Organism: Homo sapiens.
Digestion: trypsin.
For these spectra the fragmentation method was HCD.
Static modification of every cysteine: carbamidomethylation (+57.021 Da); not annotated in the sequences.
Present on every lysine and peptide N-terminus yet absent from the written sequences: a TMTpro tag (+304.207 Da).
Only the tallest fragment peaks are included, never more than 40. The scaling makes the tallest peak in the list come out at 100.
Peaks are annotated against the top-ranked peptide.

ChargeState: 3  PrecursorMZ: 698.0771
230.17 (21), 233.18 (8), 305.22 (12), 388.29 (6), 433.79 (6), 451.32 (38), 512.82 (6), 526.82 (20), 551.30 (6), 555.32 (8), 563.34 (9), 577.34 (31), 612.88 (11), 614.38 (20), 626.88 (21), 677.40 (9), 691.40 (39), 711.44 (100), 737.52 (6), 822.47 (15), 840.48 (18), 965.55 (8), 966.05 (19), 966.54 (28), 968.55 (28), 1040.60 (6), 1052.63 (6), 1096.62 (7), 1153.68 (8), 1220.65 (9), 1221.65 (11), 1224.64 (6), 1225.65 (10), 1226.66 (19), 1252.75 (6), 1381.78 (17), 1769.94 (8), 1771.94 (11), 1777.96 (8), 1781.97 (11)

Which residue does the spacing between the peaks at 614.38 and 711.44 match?
The step is 97.06; proline (P) has residue mass 97.05 and matches it.

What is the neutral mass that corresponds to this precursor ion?
Result 2091.209 Da; calc: (m/z − 1.00728) × 3.

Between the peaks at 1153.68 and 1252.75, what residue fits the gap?
Measured gap 99.07 versus residue mass 99.07: a match to valine (V).

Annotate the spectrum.
  305.22 cleaved tag
  433.79 b2 2+
  451.32 y1
  526.82 b4 2+
  577.34 b5 2+
  614.38 y2
  626.88 b6 2+
  691.40 b7 2+
  711.44 y3
  737.52 b1
  822.47 y4-H2O
  840.48 y4
  1040.60 y6
  1052.63 b4
  1153.68 b5
  1226.66 y8
  1252.75 b6
  1381.78 b7

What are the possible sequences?
#1 KEGETVEPYK 99%